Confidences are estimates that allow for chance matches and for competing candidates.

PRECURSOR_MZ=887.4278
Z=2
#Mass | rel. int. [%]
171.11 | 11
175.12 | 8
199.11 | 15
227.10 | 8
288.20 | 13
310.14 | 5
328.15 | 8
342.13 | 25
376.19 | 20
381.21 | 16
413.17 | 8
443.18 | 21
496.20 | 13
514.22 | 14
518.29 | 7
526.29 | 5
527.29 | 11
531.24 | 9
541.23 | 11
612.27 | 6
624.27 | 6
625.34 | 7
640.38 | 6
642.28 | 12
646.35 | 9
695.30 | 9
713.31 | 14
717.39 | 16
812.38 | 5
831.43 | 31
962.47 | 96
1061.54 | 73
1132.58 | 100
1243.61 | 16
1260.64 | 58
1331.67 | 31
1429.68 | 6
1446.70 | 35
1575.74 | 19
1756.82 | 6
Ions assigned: y1 +R = 175.12, y2 +I = 288.20, y4 +TE = 518.29, y5 +Q = 646.35, y6 +A = 717.39, y7 +N = 831.43, y8 +M = 962.47, y9 +V = 1061.54, y10 +A = 1132.58, y11 +Q = 1260.64, y12 +A = 1331.67, y13 +D = 1446.70, y14 +E = 1575.74, b2 +TP = 199.11, b3 +E = 328.15, b4 +D = 443.18, b5 +A = 514.22, b6 +Q = 642.28, b7 +A = 713.31, b8 +V = 812.38, y11-NH3 = 1243.61, y13-NH3 = 1429.68, b3-H2O = 310.14, b5-H2O = 496.20, b6-H2O = 624.27, b7-H2O = 695.30, a2 = 171.11, PE internal = 227.10, PED internal = 342.13, PEDA internal = 413.17, PEDAQ internal = 541.23, PEDAQA internal = 612.27
Potential peptides:
1) TPEDAQAVMNAQTEIR	0.99
Mods: none | Molecular formula: C72H120N22O28S | Calculated monoisotopic mass: 1772.8363 Da | Explained intensity: 90% | Bonds covered: 13 of 15 | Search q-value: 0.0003 | Source protein: La-related protein 7 (Larp7, Q05CL8) | Protein's organism: Mus musculus

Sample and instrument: Organism of origin: Mus musculus. Mouse spermatogonial stem cells were differentiated in vitro for 48 h by co-culture with testicular somatic cells, and lysates were used for pull-down with biotinylated histone H3 peptides. Unmodified H3, H3K9me2 and H3S10ph peptide baits (three replicates each) were compared to identify modification-specific binding proteins. Experimental condition: strain: EGFP-SSC cell line; material: spermatogonial stem cell lysate; time: 48 h differentiation co-culture; extract: biotin-streptavidin peptide pull-down, on-bead digest. Protease for the digest: trypsin. Instrument | Orbitrap Fusion Lumos. Fragment peaks have been charge-reduced to 1+ wherever their charge could be determined.